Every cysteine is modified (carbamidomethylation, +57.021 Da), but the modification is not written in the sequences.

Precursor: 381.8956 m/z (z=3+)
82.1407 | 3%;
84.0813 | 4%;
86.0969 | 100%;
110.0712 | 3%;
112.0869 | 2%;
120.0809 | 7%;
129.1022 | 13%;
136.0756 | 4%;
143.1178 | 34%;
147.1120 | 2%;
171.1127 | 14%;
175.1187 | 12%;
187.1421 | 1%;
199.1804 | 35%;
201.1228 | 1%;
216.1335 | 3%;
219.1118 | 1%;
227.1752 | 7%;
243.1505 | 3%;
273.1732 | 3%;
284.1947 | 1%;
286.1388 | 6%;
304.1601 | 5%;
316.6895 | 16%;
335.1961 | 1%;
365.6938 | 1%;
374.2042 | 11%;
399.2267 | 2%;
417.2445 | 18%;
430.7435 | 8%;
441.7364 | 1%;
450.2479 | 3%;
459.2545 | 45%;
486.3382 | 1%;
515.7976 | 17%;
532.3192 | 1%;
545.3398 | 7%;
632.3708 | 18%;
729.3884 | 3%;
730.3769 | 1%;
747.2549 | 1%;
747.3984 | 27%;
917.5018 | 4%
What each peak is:
86.0969 imm L/I
459.2545 y8(2+)
199.1804 a2
143.1178 internal LG-CO
747.3984 y6
417.2445 y3
632.3708 y5
515.7976 y9(2+)
316.6895 y5(2+)
171.1127 internal LG
175.1187 y1
374.2042 y6(2+)
430.7435 y7(2+)
545.3398 y4
227.1752 b2
286.1388 internal GLD
304.1601 y2
917.5018 y8
84.0813 imm K-NH3
729.3884 y6-H2O
273.1732 y4(2+)
216.1335 internal SK
450.2479 y8-H2O(2+)
112.0869 imm R-NH3
730.3769 y6-NH3
284.1947 b3
Call: ILGLDSKIER
Match confidence: near certain, 99%
Other contenders: none in contention
PTMs: none
Chemical formula: C50H90N14O16
Theoretical neutral mass: 1142.6659 Da
Mass error: -0.8 ppm
Measured neutral mass: 1142.665 Da

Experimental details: The proteins had been digested by trypsin. Data acquired on Q Exactive HF.